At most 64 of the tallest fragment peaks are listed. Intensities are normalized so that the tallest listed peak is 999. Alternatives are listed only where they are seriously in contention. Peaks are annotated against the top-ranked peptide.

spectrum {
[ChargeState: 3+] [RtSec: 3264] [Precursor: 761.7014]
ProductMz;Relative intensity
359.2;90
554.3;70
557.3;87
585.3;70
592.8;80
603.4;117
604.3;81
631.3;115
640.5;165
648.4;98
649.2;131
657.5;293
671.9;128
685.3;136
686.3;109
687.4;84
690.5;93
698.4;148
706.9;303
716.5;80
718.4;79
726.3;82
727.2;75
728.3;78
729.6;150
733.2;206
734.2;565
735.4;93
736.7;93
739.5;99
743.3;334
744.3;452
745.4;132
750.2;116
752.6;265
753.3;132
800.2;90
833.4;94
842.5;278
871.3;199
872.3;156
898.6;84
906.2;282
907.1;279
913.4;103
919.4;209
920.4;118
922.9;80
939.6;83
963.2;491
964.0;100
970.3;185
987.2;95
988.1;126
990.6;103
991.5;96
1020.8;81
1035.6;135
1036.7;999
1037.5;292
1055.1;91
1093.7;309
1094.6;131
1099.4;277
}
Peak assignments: y4+ 554.3; y5+ +M 685.3; y6+ +W 871.3; y7+ +V 970.3; y8+ +E 1099.4; y14++ 842.5; y16++ +LQ 963.2; y17++ +F 1036.7; y18++ +N 1093.7; b3+ +PNF 359.2; b10++ 557.3; b11++ +A 592.8; b12++ +E 657.5; b13++ +V 706.9; b14++ +W 800.2; b16++ +MD 922.9
Interpretation: PNFLQNTARAAEVWMDEYK
How sure: very high
Modifications: none
Precursor error: +1.5 ppm
Bond coverage: 11 of 18
Residues the ladder does not order: L4-Q5, N6-A10, E17-K19

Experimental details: Sample details: run type: standard; material: synthetic tryptic peptide pool. Tandem mass spectra were obtained on Orbitrap Fusion ETD by means of CID fragmentation. Fragment m/z values are accurate only to about 0.5. The peptides are synthetic standards.